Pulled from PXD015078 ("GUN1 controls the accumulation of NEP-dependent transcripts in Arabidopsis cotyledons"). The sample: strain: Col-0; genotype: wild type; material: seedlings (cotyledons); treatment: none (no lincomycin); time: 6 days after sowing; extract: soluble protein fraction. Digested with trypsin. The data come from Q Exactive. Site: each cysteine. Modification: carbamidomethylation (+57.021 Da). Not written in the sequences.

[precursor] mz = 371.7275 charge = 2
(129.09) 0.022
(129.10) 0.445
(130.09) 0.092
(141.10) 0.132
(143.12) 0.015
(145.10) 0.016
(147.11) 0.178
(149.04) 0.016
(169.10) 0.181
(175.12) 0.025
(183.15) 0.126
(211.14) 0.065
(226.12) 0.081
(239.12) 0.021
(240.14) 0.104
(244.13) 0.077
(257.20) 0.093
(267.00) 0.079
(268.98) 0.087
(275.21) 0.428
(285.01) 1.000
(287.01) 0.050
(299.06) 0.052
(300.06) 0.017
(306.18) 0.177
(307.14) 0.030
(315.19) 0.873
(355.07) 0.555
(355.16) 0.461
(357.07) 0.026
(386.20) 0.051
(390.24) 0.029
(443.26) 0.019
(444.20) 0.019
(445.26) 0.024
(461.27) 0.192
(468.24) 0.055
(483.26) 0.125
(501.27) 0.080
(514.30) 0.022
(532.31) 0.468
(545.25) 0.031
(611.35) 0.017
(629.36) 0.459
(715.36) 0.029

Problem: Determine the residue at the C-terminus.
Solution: Lysine, written K.

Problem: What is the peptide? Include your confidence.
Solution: LPAADKK (99%)

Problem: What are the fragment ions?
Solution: 147.11 [y1], 275.21 [y2], 390.24 [y3], 461.27 [y4], 532.31 [y5], 629.36 [y6], 315.19 [y6^2], 211.14 [b2], 468.24 [b5], 129.10 [y1-H2O], 130.09 [y1-NH3], 257.20 [y2-H2O], 443.26 [y4-H2O], 514.30 [y5-H2O], 611.35 [y6-H2O], 306.18 [y6-H2O^2], 183.15 [a2], 141.10 [PA-CO internal], 169.10 [PA internal], 240.14 [PAA internal], 244.13 [DK internal], 355.16 [PAAD internal], 386.20 [AADK internal], 483.26 [PAADK internal]

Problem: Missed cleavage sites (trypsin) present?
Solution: Count: 1. Location: after K6.

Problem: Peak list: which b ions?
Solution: b2 and b5.

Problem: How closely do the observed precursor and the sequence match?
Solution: The mass error is +2.6 ppm, as the calculated m/z is 371.7265.

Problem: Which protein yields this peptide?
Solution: Heat shock 70 kDa protein 18 (HSP70-18, Q9C7X7), residues 566 to 572 (other genes whose proteins hold it: 6).